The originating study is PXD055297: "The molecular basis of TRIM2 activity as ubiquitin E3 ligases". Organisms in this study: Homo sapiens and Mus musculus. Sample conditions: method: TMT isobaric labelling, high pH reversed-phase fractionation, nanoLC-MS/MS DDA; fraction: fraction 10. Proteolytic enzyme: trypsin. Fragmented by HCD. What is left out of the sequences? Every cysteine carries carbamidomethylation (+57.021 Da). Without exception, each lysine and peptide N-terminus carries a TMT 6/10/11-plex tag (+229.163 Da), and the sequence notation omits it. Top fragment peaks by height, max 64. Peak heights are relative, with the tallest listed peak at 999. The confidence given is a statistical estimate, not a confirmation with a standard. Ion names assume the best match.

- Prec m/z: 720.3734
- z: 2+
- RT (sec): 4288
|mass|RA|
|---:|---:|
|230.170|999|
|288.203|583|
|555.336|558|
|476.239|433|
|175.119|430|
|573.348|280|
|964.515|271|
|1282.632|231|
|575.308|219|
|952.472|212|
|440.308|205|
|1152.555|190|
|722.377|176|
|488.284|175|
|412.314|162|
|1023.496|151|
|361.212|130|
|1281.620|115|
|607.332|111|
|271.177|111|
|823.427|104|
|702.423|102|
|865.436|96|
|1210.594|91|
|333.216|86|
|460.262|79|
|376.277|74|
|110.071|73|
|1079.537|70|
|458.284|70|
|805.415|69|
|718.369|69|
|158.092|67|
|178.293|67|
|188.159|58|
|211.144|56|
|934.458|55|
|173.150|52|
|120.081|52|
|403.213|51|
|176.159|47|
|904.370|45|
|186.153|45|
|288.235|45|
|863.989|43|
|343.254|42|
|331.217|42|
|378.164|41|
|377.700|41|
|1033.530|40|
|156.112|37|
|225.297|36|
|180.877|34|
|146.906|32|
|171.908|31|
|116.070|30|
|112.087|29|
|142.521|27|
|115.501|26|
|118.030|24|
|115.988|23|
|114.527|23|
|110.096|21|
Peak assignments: 175.12 [y1]; 288.20 [y2]; 488.28 [y4]; 718.37 [y6]; 865.44 [y7]; 964.52 [y8]; 1079.54 [y9]; 361.21 [b1]; 476.24 [b2]; 575.31 [b3]; 722.38 [b4]; 823.43 [b5]; 952.47 [b6]; 1023.50 [b7]; 1152.56 [b8]; 158.09 [y1-NH3]; 271.18 [y2-NH3]; 805.42 [b5-H2O]; 934.46 [b6-H2O]; 333.22 [a1]; 378.16 [int FTE]; 112.09 [immonium R-NH3]; 120.08 [immonium F]; 230.17 [tag ion]
Potential peptides:
#1 MDVFTEAELR (high)
Modifications: only the fixed ones
Chemical formula: C60[13C]4H103N14[15N]O20S
Calculated monoisotopic mass: 1438.7329 Da
Precursor mass error: -0.5 ppm
Stretches of unproven order: none